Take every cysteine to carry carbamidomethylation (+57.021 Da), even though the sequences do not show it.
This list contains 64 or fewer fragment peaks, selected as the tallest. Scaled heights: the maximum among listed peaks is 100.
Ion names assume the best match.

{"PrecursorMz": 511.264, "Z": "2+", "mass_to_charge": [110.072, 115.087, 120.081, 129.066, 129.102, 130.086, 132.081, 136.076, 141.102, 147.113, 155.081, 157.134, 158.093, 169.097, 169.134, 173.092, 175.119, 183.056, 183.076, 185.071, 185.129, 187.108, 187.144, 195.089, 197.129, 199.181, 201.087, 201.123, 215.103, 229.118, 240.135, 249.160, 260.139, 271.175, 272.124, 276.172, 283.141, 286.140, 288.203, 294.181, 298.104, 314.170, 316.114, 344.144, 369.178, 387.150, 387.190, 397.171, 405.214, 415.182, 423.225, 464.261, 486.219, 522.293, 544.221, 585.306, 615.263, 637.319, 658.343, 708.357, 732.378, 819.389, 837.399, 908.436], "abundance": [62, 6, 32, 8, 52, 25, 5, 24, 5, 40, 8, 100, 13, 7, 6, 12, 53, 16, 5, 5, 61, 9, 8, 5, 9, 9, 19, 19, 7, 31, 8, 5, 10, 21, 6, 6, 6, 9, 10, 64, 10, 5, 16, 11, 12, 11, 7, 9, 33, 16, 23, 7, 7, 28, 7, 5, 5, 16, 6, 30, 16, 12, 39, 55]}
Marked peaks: 147.113 is y(1), 294.181 is y(2), 423.225 is y(3), 522.293 is y(4), 637.319 is y(5), 708.357 is y(6), 837.399 is y(7), 908.436 is y(8), 185.129 is b(2), 314.170 is b(3), 129.102 is y(1)-18, 130.086 is y(1)-17, 276.172 is y(2)-18, 405.214 is y(3)-18, 819.389 is y(7)-18, 157.134 is a(2), 173.092 is internal AE-28, 183.076 is internal AE-18, 187.108 is internal DV-28, 201.087 is internal AE, 201.123 is internal VE-28, 215.103 is internal DV, 229.118 is internal VE, 272.124 is internal AEA, 286.140 is internal ADV, 298.104 is internal EAD-18, 316.114 is internal EAD, 344.144 is internal DVE, 387.150 is internal AEAD, 415.182 is internal EADV, 120.081 is Imm-F
Interpretation: IAEADVEFK
Probability: 99%
Mods: none; Molecular formula: C46H72N10O16; Theoretical neutral mass: 1020.5128 Da; Matched intensity: 67%; Backbone bonds with an ion: 8 of 8; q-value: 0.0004; Protein: La protein homolog (LOC118273541, A0A2H1VAV5); Location: 310-318; Taxon: Spodoptera frugiperda; Observed mass: 1020.513 Da

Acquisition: Organisms in this study: Spodoptera frugiperda and Trichoplusia ni. Sample details: strain: Sf21; material: cells; extract: tryptic peptides, high pH reversed-phase prefractionated; method: MaxQuant Andromeda peak list, HCD FTMS. The protein sample was treated with trypsin for digestion. Multiply charged fragments may be listed at their singly charged m/z, since the data were charge-deconvoluted.